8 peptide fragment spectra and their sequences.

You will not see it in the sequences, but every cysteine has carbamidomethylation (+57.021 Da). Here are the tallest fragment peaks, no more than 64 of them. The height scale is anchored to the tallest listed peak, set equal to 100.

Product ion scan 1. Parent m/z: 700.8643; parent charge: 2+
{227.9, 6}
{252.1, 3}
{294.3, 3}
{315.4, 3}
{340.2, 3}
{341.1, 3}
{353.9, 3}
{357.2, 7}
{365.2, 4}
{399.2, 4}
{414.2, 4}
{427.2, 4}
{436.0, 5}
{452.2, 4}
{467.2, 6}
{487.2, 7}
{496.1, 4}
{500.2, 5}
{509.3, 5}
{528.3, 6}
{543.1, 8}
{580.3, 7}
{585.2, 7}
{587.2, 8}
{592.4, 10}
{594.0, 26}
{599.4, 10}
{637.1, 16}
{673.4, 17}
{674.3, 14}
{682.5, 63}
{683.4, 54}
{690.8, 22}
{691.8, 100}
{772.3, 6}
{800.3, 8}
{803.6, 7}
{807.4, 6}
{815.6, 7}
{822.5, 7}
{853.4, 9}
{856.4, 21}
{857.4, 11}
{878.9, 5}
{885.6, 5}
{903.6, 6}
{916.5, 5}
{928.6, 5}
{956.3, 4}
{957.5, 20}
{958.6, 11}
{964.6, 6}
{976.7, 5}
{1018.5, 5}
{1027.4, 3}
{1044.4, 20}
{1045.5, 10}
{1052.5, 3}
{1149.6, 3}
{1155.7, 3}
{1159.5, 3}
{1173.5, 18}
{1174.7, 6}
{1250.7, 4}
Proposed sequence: LNESTFDTQITK[Label:2H(4)]
Conf.: 99%
Modified residues: a SILAC label on K12; Molecular formula: C60H93[2H]4N15O23; Error: +0.5 ppm; Share of listed intensity explained: 39%; From protein: DNA-dependent protein kinase catalytic subunit (PRKDC, P78527); Protein's organism: Homo sapiens; Order taken from the database: L1-N2, F6-D7, T8-Q9, T11-K12
Identified fragments:
| m/z | ion |
|---|---|
| 252.1 | y2 |
| 365.2 | y3 |
| 856.4 | y7 |
| 957.5 | y8 |
| 1044.4 | y9 |
| 1173.5 | y10 |
| 587.2 | y10^2 |
| 357.2 | b3 |
| 807.4 | b7 |
| 1149.6 | b10 |
| 1027.4 | y9-17 |
| 340.2 | b3-17 |
| 427.2 | b4-17 |
| 528.3 | b5-17 |
| 1018.5 | b9-18 |
| 691.8 | p-18^2 |
| 857.4 | y7+i |
| 958.6 | y8+i |
| 1045.5 | y9+i |
| 1174.7 | y10+i |

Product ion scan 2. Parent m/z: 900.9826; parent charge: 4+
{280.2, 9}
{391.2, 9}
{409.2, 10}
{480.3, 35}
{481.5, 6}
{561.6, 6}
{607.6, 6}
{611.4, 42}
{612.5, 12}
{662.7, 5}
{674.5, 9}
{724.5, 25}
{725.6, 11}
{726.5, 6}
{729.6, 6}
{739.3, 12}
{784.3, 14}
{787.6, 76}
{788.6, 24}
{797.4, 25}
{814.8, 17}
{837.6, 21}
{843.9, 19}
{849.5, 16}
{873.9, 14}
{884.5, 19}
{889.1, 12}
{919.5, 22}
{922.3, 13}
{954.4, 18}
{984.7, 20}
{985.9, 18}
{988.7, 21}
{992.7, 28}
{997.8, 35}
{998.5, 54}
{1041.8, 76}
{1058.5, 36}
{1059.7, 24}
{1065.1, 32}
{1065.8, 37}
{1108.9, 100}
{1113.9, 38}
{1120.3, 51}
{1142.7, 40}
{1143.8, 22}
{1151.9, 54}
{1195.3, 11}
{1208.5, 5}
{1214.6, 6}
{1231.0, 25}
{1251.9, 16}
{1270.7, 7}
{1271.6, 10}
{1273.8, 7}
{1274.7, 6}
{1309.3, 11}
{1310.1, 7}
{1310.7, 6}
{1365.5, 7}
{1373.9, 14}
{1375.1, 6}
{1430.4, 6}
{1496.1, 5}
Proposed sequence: LK[Label:2H(4)]PAFIK[Label:2H(4)]PYGTVTAANSSFLTDGASAM[Oxidation]LIMAEEK[Label:2H(4)]
Conf.: 98%
Modified residues: a SILAC label on K2, a SILAC label on K7, oxidation on M27 and a SILAC label on K34; Molecular formula: C161H246[2H]12N38O50S2; Error: +0.1 ppm; Share of listed intensity explained: 46%; From protein: Trifunctional enzyme subunit beta, mitochondrial (HADHB, P55084); Protein's organism: Homo sapiens; Order taken from the database: L1-F5, K7-V12, T13-A15, N16-S17, S18-L20, E33-K34
Identified fragments:
| m/z | ion |
|---|---|
| 280.2 | y2 |
| 409.2 | y3 |
| 480.3 | y4 |
| 611.4 | y5 |
| 724.5 | y6 |
| 837.6 | y7 |
| 984.7 | y8 |
| 1142.7 | y10 |
| 607.6 | y11^2 |
| 1270.7 | y12 |
| 561.6 | b5 |
| 674.5 | b6 |
| 662.7 | b12^2 |
| 784.3 | b15^2 |
| 884.5 | b17^2 |
| 1058.5 | b20^2 |
| 1108.9 | b21^2 |
| 1273.8 | b25^2 |
| 849.5 | b25^3 |
| 1309.3 | b26^2 |
| 922.3 | b27^3 |
| 997.8 | b29^3 |
| 1065.1 | b31^3 |
| 391.2 | y3-18 |
| 992.7 | b19-18^2 |
| 1373.9 | b27-18^2 |
| 1430.4 | b28-18^2 |
| 481.5 | y4+i |
| 612.5 | y5+i |
| 725.6 | y6+i |
| 1143.8 | y10+i |

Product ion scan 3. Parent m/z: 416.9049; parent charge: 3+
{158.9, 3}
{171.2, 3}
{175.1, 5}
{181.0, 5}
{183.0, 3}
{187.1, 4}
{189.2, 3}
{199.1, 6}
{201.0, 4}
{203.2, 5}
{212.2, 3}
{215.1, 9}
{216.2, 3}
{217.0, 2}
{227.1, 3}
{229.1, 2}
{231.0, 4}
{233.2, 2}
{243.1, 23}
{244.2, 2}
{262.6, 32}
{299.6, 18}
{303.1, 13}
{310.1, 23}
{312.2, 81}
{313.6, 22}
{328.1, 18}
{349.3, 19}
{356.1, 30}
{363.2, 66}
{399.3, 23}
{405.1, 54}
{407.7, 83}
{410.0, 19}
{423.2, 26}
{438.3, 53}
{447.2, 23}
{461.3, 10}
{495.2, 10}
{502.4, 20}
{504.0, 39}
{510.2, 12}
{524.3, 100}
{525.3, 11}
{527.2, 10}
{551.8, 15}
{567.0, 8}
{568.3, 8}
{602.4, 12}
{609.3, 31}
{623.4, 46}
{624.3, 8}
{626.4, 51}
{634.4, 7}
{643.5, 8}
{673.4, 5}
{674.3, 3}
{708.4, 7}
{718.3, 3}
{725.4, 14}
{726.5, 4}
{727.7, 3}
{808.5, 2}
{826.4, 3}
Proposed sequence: AGNLGGGVVTIER[Label:13C(6)]
Conf.: 99%
Modified residues: a heavy SILAC label on R13; Molecular formula: C46[13C]6H91N17O18; Error: -0.0 ppm; Share of listed intensity explained: 58%; From protein: Large ribosomal subunit protein eL22 (RPL22, P35268); Protein's organism: Homo sapiens; Order taken from the database: A1-N3
Identified fragments:
| m/z | ion |
|---|---|
| 181.0 | y1 |
| 310.1 | y2 |
| 423.2 | y3 |
| 212.2 | y3^2 |
| 524.3 | y4 |
| 262.6 | y4^2 |
| 623.4 | y5 |
| 312.2 | y5^2 |
| 447.2 | y9^2 |
| 504.0 | y10^2 |
| 243.1 | b3 |
| 356.1 | b4 |
| 527.2 | b7 |
| 626.4 | b8 |
| 313.6 | b8^2 |
| 725.4 | b9 |
| 363.2 | b9^2 |
| 826.4 | b10 |
| 551.8 | y11-18^2 |
| 510.2 | b7-17 |
| 461.3 | b11-18^2 |
| 215.1 | a3 |
| 525.3 | y4+i |
| 624.3 | y5+i |
| 726.5 | b9+i |

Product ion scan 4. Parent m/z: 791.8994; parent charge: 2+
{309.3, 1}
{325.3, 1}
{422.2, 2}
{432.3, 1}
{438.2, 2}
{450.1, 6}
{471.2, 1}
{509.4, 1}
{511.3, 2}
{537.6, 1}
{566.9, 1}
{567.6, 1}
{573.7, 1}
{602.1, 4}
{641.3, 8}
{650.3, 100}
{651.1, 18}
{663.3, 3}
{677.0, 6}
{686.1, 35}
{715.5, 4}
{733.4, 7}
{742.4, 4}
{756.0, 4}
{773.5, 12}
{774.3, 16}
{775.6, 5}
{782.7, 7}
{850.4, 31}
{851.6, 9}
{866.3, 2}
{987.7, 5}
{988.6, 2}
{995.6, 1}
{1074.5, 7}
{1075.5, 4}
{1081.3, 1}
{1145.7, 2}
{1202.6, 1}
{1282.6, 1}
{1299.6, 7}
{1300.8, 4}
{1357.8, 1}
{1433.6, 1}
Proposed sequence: VLAPGASHPGEEEGAR[Label:13C(6)]
Conf.: 99%
Modified residues: a heavy SILAC label on R16; Molecular formula: C60[13C]6H105N21O24; Error: -0.0 ppm; Share of listed intensity explained: 71%; From protein: Rab11 family-interacting protein 5 (RAB11FIP5, Q9BXF6); Protein's organism: Homo sapiens; Order taken from the database: G5-A6, P9-R16
Identified fragments:
| m/z | ion |
|---|---|
| 850.4 | y8 |
| 987.7 | y9 |
| 1074.5 | y10 |
| 602.1 | y12^2 |
| 1299.6 | y13 |
| 650.3 | y13^2 |
| 686.1 | y14^2 |
| 742.4 | y15^2 |
| 733.4 | b8 |
| 641.3 | y13-18^2 |
| 677.0 | y14-18^2 |
| 715.5 | b8-18 |
| 851.6 | y8+i |
| 988.6 | y9+i |
| 1075.5 | y10+i |
| 1300.8 | y13+i |

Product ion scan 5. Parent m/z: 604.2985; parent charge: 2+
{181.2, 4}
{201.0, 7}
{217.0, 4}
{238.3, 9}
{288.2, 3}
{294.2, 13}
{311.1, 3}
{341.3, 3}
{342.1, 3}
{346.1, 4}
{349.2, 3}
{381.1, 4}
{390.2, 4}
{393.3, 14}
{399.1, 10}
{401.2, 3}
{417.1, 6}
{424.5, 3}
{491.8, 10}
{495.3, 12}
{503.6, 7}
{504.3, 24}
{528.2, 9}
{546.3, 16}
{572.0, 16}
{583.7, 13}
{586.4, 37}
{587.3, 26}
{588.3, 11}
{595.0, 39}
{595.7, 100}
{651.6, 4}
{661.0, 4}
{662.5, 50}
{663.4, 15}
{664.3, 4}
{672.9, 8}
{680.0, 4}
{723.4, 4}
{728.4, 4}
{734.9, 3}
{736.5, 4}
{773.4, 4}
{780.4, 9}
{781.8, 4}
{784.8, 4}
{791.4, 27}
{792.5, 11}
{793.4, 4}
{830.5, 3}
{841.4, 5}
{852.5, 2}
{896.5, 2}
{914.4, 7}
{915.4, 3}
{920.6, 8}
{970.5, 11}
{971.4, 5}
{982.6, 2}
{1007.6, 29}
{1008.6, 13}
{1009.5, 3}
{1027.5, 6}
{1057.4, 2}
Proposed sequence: AESEEGPDVLR[Label:13C(6)]
Conf.: 99%
Modified residues: a heavy SILAC label on R11; Molecular formula: C43[13C]6H80N14O21; Error: +0.1 ppm; Share of listed intensity explained: 56%; From protein: Protein transport protein Sec23B (SEC23B, Q15437); Protein's organism: Homo sapiens; Order taken from the database: A1-E2, G6-D8
Identified fragments:
| m/z | ion |
|---|---|
| 181.2 | y1 |
| 393.3 | y3 |
| 662.5 | y6 |
| 791.4 | y7 |
| 920.6 | y8 |
| 1007.6 | y9 |
| 504.3 | y9^2 |
| 288.2 | b3 |
| 417.1 | b4 |
| 546.3 | b5 |
| 914.4 | b9 |
| 1027.5 | b10 |
| 773.4 | y7-18 |
| 495.3 | y9-18^2 |
| 399.1 | b4-18 |
| 528.2 | b5-18 |
| 896.5 | b9-18 |
| 294.2 | y2 or y5-18^2 |
| 595.7 | p-18^2 |
| 663.4 | y6+i |
| 792.5 | y7+i |
| 915.4 | b9+i |
| 1008.6 | y9+i |

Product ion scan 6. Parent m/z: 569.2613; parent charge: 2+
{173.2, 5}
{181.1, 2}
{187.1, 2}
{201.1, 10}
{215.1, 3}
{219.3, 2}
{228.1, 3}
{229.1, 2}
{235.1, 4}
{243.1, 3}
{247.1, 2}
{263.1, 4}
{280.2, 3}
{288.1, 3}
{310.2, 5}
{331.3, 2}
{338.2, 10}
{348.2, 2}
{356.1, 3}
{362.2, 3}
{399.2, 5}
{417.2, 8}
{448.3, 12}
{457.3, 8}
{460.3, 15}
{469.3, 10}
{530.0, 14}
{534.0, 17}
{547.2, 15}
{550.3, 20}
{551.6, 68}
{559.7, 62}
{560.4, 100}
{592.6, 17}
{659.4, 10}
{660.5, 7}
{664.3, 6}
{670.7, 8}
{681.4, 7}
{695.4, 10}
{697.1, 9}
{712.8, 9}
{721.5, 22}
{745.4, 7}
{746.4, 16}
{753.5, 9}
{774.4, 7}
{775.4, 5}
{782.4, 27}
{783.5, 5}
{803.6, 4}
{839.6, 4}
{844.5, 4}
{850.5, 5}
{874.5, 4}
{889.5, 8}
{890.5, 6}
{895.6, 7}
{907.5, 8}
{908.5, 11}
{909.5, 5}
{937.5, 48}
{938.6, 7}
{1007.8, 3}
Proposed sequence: AESEYTFER[Label:13C(6)]
Conf.: 99%
Modified residues: a heavy SILAC label on R9; Molecular formula: C43[13C]6H70N12O19; Error: -0.1 ppm; Share of listed intensity explained: 36%; From protein: FERM, ARHGEF and pleckstrin domain-containing protein 1 (FARP1, Q9Y4F1); Protein's organism: Homo sapiens; Order taken from the database: Y5-T6
Identified fragments:
| m/z | ion |
|---|---|
| 181.1 | y1 |
| 310.2 | y2 |
| 457.3 | y3 |
| 721.5 | y5 |
| 850.5 | y6 |
| 937.5 | y7 |
| 469.3 | y7^2 |
| 534.0 | y8^2 |
| 201.1 | b2 |
| 288.1 | b3 |
| 417.2 | b4 |
| 681.4 | b6 |
| 399.2 | b4-18 |
| 173.2 | a2 |
| 560.4 | p-18^2 |
| 938.6 | y7+i |

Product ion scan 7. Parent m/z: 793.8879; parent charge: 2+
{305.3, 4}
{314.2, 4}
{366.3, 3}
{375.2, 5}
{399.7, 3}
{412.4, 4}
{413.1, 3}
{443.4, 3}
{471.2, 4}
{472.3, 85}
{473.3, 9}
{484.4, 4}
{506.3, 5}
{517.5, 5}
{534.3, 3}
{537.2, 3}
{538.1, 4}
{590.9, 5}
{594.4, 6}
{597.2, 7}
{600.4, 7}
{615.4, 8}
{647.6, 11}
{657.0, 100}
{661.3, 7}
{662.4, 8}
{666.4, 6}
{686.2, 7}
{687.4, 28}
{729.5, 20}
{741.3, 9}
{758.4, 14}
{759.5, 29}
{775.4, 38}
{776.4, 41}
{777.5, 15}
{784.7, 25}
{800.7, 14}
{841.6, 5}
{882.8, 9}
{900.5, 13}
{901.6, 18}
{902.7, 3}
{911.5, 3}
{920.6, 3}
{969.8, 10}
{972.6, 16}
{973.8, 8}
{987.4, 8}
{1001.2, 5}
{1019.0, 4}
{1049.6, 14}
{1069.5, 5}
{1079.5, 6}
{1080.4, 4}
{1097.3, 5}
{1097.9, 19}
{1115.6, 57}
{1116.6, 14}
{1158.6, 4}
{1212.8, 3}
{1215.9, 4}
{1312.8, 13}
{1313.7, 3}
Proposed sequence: GGCPGGEATLSQPPPR[Label:13C(6)]
Conf.: 99%
Modified residues: a heavy SILAC label on R16; Molecular formula: C59[13C]6H105N21O23S; Error: -0.1 ppm; Share of listed intensity explained: 56%; From protein: Transcription factor BTF3 (BTF3, P20290); Protein's organism: Homo sapiens; Order taken from the database: G1-C3, G6-E7, P13-R16
Identified fragments:
| m/z | ion |
|---|---|
| 472.3 | y4 |
| 600.4 | y5 |
| 687.4 | y6 |
| 800.7 | y7 |
| 901.6 | y8 |
| 972.6 | y9 |
| 1158.6 | y11 |
| 1215.9 | y12 |
| 1312.8 | y13 |
| 657.0 | y13^2 |
| 615.4 | b7 |
| 686.2 | b8 |
| 900.5 | b10 |
| 987.4 | b11 |
| 1115.6 | b12 |
| 597.2 | b7-18 |
| 784.7 | p-18^2 |
| 473.3 | y4+i |
| 902.7 | y8+i |
| 973.8 | y9+i |
| 1116.6 | b12+i |
| 1313.7 | y13+i |

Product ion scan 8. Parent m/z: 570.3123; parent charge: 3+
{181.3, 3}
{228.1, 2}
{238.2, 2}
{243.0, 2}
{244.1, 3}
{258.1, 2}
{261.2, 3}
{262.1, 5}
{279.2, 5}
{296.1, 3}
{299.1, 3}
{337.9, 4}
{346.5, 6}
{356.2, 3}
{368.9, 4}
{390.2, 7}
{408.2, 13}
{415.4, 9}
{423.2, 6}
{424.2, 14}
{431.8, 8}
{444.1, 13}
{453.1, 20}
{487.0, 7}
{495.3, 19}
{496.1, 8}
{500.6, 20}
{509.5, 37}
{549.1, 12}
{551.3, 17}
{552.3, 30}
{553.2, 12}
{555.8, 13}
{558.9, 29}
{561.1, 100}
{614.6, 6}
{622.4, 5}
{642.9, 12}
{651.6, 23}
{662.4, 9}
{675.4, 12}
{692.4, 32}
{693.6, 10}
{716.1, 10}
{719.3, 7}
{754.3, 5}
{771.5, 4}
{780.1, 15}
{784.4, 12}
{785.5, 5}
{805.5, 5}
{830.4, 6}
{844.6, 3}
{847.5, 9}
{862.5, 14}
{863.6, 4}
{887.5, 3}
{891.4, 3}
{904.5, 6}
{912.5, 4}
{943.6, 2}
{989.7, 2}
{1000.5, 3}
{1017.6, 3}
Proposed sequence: QR[Label:13C(6)]EELGQGLQGVEQK[Label:2H(4)]
Conf.: 99%
Modified residues: a heavy SILAC label on R2 and a SILAC label on K15; Molecular formula: C64[13C]6H115[2H]4N23O26; Error: +0.1 ppm; Share of listed intensity explained: 40%; From protein: Cytoskeleton-associated protein 4 (CKAP4, Q07065); Protein's organism: Homo sapiens; Order taken from the database: Q1-L5, Q10-V12
Identified fragments:
| m/z | ion |
|---|---|
| 279.2 | y2 |
| 408.2 | y3 |
| 692.4 | y6 |
| 805.5 | y7 |
| 862.5 | y8 |
| 431.8 | y8^2 |
| 662.4 | b5 |
| 719.3 | b6 |
| 847.5 | b7 |
| 424.2 | b7^2 |
| 904.5 | b8 |
| 453.1 | b8^2 |
| 1017.6 | b9 |
| 509.5 | b9^2 |
| 651.6 | b12^2 |
| 716.1 | b13^2 |
| 780.1 | b14^2 |
| 261.2 | y2-18 |
| 390.2 | y3-18 |
| 675.4 | y6-17 |
| 830.4 | b7-17 |
| 415.4 | b7-18^2 |
| 1000.5 | b9-17 |
| 863.6 | y8+i |

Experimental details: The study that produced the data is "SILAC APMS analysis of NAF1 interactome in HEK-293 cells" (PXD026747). The specimen is from Homo sapiens. Protease for the digest: trypsin. Note that the instrument was LTQ Orbitrap Elite. Fragment m/z values are accurate only to about 0.5.